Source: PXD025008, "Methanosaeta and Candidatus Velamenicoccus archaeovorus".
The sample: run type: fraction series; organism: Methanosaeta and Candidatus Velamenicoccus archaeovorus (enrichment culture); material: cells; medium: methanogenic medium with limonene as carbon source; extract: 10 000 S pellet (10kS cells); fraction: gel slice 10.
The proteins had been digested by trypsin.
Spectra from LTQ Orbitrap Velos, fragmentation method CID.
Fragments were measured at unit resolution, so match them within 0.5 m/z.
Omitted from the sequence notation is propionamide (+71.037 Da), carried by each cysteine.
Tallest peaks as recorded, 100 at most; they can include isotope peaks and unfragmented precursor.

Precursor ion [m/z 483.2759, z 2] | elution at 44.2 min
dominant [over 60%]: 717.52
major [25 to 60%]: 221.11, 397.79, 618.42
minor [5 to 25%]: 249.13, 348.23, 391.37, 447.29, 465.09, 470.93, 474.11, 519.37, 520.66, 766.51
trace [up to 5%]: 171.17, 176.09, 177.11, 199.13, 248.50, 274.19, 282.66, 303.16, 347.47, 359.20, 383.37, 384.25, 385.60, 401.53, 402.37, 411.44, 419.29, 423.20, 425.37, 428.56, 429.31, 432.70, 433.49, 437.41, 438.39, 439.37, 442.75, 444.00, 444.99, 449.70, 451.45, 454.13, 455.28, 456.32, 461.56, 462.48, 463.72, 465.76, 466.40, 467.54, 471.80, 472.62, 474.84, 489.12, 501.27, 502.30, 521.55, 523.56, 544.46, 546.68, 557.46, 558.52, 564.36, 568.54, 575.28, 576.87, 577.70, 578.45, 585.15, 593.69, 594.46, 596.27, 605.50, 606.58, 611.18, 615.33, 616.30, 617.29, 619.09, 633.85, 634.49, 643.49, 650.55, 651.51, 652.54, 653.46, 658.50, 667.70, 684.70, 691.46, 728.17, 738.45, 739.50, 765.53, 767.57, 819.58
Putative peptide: TFVVQPFK
Match confidence: 0.99
Neutral mass: 964.537 Da
Fragment matches: 221.11: a2, 249.13: b2, 348.23: b3, 391.37: y3, 447.29: b4, 474.11: precursor-18^2, 502.30: y4-17, 519.37: y4, 575.28: b5, 618.42: y5, 717.52: y6, 819.58: b7